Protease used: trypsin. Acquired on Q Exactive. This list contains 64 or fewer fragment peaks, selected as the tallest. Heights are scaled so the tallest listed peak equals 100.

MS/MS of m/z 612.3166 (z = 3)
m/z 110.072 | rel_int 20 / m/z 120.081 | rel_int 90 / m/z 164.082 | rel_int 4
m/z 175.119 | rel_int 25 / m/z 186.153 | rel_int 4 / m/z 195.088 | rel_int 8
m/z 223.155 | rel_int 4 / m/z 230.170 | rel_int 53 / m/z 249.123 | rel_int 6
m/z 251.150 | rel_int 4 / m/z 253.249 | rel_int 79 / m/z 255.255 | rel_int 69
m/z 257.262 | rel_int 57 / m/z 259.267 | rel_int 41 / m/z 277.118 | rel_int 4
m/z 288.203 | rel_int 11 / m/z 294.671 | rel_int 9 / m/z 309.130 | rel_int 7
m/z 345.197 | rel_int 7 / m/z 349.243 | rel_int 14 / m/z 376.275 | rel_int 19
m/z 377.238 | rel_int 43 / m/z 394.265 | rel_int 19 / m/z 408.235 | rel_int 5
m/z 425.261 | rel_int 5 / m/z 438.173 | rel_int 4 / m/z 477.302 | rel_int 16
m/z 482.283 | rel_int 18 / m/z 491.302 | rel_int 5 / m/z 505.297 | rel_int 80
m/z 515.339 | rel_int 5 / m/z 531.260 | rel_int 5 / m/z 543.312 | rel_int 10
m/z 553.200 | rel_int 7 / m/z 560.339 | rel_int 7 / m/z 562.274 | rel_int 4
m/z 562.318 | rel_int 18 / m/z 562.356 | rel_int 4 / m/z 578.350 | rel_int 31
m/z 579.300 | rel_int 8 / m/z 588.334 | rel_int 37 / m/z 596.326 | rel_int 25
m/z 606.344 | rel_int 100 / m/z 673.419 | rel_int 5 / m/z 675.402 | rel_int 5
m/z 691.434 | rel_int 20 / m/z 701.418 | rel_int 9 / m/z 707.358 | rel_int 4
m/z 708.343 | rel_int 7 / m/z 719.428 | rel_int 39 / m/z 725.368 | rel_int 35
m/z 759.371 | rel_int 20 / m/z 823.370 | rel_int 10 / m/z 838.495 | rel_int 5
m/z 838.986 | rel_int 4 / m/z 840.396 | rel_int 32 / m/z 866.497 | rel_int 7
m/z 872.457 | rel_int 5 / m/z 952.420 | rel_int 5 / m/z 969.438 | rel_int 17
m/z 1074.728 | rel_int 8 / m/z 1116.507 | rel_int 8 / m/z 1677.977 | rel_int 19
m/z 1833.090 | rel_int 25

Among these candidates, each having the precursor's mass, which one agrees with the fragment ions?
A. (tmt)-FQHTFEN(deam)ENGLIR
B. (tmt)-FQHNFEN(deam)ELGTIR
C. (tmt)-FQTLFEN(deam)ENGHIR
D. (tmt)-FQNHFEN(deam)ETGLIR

It is C, (tmt)-FQTLFEN(deam)ENGHIR. Number of matched b and y ions: 4 for A, 4 for B, 14 for C and 4 for D.

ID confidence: 0.99
Matched peaks: 175.12: y1 +R; 288.20: y2 +I; 425.26: y3 +H; 482.28: y4 +G; 596.33: y5 +N; 725.37: y6 +E; 840.40: y7 +N(deam); 969.44: y8 +E; 1116.51: y9 +F; 377.24: b1 +(tmt)-F; 505.30: b2 +Q; 606.34: b3 +T; 719.43: b4 +L; 866.50: b5 +F; 408.24: y3-NH3; 579.30: y5-NH3; 707.36: y6-H2O; 708.34: y6-NH3; 823.37: y7-NH3; 952.42: y8-NH3; 588.33: b3-H2O; 701.42: b4-H2O; 349.24: a1; 477.30: a2; 578.35: a3; 691.43: a4; 195.09: internal-GH; 223.16: internal-HI-CO; 249.12: internal-FE-CO; 251.15: internal-HI; 277.12: internal-FE; 309.13: internal-NGH; 438.17: internal-ENGH; 110.07: immonium H; 120.08: immonium F; 230.17: cleaved tag